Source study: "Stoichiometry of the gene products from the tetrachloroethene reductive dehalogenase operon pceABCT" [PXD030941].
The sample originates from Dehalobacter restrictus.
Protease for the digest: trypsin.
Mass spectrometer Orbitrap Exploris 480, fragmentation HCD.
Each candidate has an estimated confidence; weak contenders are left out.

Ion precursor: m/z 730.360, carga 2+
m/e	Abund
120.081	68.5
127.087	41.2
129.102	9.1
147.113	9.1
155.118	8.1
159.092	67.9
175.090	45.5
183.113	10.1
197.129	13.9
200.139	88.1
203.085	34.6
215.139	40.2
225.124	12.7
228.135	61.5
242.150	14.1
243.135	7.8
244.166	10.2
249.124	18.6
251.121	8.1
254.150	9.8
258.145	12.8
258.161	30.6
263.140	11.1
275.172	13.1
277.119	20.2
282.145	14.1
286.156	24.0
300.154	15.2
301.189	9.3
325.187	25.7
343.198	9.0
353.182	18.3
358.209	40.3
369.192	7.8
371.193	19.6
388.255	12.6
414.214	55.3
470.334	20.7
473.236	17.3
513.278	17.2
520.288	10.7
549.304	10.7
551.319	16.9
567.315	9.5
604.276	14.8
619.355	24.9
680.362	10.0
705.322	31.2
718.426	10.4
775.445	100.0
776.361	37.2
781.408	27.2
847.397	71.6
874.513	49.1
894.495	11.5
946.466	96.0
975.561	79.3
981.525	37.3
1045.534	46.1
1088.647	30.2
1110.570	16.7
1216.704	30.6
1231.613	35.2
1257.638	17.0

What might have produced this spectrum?
* AMFESLTEYLQK, probability 99%

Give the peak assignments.
120.081 immonium F
129.102 y1-H2O
147.113 y1
175.090 a2
203.085 b2
258.145 y2-NH3
275.172 y2
388.255 y3
551.319 y4
680.362 y5
781.408 y6
894.495 y7
981.525 y8
1110.570 y9
1257.638 y10

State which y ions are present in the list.
y1, y2, y3, y4, y5, y6, y7, y8, y9 and y10.